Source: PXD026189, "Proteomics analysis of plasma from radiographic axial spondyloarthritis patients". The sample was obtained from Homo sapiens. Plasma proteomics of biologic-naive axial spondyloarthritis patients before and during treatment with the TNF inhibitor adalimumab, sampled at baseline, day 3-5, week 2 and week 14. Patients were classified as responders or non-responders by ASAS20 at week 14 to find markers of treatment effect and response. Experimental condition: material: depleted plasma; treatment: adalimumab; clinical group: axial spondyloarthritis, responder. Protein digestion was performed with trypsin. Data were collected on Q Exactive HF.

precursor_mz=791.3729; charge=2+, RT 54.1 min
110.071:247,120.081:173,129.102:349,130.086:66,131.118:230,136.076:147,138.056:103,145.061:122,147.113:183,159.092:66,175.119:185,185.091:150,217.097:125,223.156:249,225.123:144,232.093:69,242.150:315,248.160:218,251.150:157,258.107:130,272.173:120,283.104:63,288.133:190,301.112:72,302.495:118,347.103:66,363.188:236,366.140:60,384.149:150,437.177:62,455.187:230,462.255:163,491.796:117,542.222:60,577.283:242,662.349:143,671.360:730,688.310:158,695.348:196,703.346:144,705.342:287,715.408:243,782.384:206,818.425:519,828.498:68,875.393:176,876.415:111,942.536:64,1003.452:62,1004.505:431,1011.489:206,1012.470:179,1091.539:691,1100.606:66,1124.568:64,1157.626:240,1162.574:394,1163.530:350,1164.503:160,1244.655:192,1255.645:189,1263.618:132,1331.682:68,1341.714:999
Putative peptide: SGSSTASWIQN[+0.9840]VDTK
Match confidence: firm, 98%
Elemental formula: C66H104N18O27 | Calculated monoisotopic mass: 1580.7318 Da | Precursor error: -0.4 ppm | Intensity explained: 34% | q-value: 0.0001 | Source protein: Apolipoprotein B-100 (APOB, P04114) | Protein positions: 2241-2255 | Neutral mass: 1580.731 Da | Residues whose order the peaks leave open: S1-G2
Annotated peaks: 129.102 y1-H2O; 130.086 y1-NH3; 145.061 b2; 147.113 y1; 159.092 immonium W; 232.093 b3; 248.160 y2; 301.112 b4-H2O; 363.188 y3; 462.255 y4; 577.283 y5; 688.310 y6-NH3; 705.342 y6; 818.425 y7; 1004.505 y8; 1091.539 y9; 1162.574 y10; 1263.618 y11